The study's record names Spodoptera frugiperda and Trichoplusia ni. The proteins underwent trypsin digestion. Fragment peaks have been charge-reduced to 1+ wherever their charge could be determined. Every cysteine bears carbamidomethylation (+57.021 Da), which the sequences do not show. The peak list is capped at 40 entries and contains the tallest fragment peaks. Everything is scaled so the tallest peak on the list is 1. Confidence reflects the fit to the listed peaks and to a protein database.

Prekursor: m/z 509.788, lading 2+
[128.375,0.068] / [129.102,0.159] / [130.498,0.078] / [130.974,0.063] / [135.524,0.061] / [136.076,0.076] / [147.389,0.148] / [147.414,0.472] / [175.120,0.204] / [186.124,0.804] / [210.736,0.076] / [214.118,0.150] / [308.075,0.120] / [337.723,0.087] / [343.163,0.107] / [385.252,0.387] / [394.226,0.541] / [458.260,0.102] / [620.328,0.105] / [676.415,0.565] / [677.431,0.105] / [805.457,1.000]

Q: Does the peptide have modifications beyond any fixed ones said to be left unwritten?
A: No modifications to list.

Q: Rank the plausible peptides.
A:
1. NVEYKPIR (prob. 0.95)

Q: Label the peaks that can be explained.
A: [(136.076, "immonium Y"), (175.120, "y1"), (186.124, "a2"), (214.118, "b2"), (343.163, "b3"), (385.252, "y3"), (394.226, "y6-H2O(2+)"), (676.415, "y5"), (805.457, "y6")]

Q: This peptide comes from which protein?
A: Pyruvate carboxylase (LOC113503833, A0A7E5WM26, Trichoplusia ni), residues 35 to 42; number of other genes with the same peptide: 1.

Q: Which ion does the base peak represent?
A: For m/z 805.457, the assignment is y6: the last 6 residues (EYKPIR), charge 1+.